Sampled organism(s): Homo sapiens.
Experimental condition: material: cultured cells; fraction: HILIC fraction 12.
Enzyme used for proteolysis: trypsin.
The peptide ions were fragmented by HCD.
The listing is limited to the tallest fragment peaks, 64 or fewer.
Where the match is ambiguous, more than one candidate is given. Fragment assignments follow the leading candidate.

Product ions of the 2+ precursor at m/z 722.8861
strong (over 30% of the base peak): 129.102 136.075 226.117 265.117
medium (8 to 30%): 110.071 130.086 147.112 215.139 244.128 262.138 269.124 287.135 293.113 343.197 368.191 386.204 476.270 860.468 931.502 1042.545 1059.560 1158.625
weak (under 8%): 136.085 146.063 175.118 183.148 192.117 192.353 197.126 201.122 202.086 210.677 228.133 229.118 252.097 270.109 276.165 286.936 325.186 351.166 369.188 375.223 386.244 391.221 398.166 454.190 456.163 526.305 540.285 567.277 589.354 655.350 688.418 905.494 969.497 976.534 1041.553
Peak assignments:
* 147.112 = y_1
* 262.138 = y_2
* 375.223 = y_3
* 476.270 = y_4
* 589.354 = y_5
* 688.418 = y_6
* 860.468 = y_8
* 931.502 = y_9
* 1059.560 = y_10
* 1158.625 = y_11
* 287.135 = b_2
* 386.204 = b_3
* 969.497 = b_9
* 129.102 = y_1-H2O
* 130.086 = y_1-NH3
* 244.128 = y_2-H2O
* 1041.553 = y_10-H2O
* 1042.545 = y_10-NH3
* 269.124 = b_2-H2O
* 270.109 = b_2-NH3
* 368.191 = b_3-H2O
* 197.126 = internal IT-H2O
* 201.122 = internal ID-CO
* 215.139 = internal IT
* 228.133 = internal VQ
* 229.118 = internal ID
Peptide call: (+43.01)-DKVQAGDVITIDK
Match probability: 0.99
Modified residues: carbamylation on the N-terminus; Theoretical neutral mass: 1443.7569 Da; Matched intensity: 60%; Protein match: RuvB-like 2 (RUVBL2, Q9Y230); Organism: Homo sapiens